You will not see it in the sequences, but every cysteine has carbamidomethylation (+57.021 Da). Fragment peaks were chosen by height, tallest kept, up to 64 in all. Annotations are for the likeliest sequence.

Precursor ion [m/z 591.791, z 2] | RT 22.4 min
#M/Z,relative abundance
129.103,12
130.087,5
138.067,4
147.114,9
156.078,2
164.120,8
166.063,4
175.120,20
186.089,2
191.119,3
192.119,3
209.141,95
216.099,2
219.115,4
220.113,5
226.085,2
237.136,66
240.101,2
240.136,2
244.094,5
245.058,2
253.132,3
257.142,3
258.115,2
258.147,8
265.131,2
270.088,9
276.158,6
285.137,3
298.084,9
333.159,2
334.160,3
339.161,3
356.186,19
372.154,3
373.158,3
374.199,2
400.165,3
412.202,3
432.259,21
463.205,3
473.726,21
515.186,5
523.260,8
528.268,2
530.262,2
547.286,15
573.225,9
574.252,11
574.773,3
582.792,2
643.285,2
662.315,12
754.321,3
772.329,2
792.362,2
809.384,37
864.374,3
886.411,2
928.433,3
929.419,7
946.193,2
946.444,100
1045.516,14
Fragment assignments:
y1 +R	175.120
y3 +KE	432.259
y4 +D	547.286
y5 +D	662.315
y6 +F	809.384
y7 +H	946.444
y7(2+)	473.726
y8 +V	1045.516
y8(2+)	523.260
b2 +HV	237.136
b3 +H	374.199
y4-17	530.262
y6-17	792.362
y7-18	928.433
y7-17	929.419
b3-18	356.186
a2	209.141
internal KE-18	240.136
internal HF-28	257.142
internal KE	258.147
internal HF	285.137
internal HFD	400.165
Best candidate: HVHFDDKER
P(correct): 0.99
Could also be: -
Chemical formula: C51H75N17O16 | Monoisotopic mass: 1181.5578 Da | Share of listed intensity explained: 73% | Bonds covered: 7 of 8 | Observed mass: 1181.567 Da | Order not fixed by the main ion series: K7-E8

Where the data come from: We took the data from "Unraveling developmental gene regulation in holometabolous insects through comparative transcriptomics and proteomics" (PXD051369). The sample was prepared from Bombyx mori. Sample details: material: whole animal; time: egg, freshly laid (white); stage: egg. Enzymatic digestion was performed using trypsin. Instrument = Orbitrap Exploris 480; fragmentation = HCD.